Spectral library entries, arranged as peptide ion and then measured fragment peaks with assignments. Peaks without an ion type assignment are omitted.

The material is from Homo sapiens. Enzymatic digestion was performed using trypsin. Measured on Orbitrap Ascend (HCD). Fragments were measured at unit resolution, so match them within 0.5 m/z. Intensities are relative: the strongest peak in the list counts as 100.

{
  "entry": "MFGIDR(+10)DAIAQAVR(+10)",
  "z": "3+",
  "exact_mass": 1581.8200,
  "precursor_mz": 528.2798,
  "masses": [185.14,251.15,279.07,336.18,355.18,466.23,483.20,510.26,554.33,624.31,652.81,726.44,738.52,853.50,916.52,1116.59],
  "heights": [9.7,21.3,3.0,2.0,2.5,2.1,5.0,11.8,10.9,3.9,100.0,68.2,3.1,4.9,5.2,3.2],
  "ann": ["y1","a2","b2","b3","y3","y4-17","y4","y9^2+","y5","y11^2+","y12^2+","y13^2+","y7","y8","b8","y10-18"]
}
How sure: high, 99%

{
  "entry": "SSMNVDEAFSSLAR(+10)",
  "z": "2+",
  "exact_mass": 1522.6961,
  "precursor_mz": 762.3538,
  "masses": [175.13,185.06,256.14,288.12,369.15,392.16,420.18,456.27,501.18,502.27,519.40,543.42,690.48,890.52,987.54,1005.59,1086.52,1104.61,1218.64],
  "heights": [7.5,21.5,9.5,13.3,7.9,6.7,7.2,10.0,9.3,9.5,6.8,25.2,24.0,30.9,7.9,100.0,8.1,29.4,28.1],
  "ann": ["b2","y1","y2","b3-18","y3","a4","b4","y4","b5-18","b5-17","b5","y5","y6","y8","y9-18","y9","y10-18","y10","y11"]
}
How sure: high, 99%

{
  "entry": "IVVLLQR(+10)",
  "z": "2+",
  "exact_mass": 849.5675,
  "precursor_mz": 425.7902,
  "masses": [185.10,213.17,295.15,312.15,313.15,539.40,540.41,620.47,638.50,737.57],
  "heights": [44.8,19.1,5.3,3.1,4.2,30.1,1.5,2.3,100.0,21.6],
  "ann": ["y1","b2","y2-18","b3","y2","y4","y4 M+1","y5-18","y5","y6"]
}
How sure: high, 99%

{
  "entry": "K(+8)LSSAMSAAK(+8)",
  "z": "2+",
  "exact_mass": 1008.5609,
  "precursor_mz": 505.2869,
  "masses": [137.15,155.16,226.14,232.18,297.11,384.20,477.28,496.24,515.36,586.34,626.37,673.42,695.36,742.44,760.44,761.41,766.45,784.46,873.54,874.44],
  "heights": [84.3,12.1,10.8,12.2,9.0,12.9,4.5,25.9,8.3,10.2,4.5,18.5,4.9,7.0,100.0,8.0,4.9,7.7,54.6,7.5],
  "ann": ["y1-18","y1","y2","b2-18","y3","y4","b5-18","parent-18^2+","y5","y6","b6","y7","b7-18","y8-18","y8","y8 M+1","b8-18","b8","y9","y9 M+1"]
}
How sure: high, 99%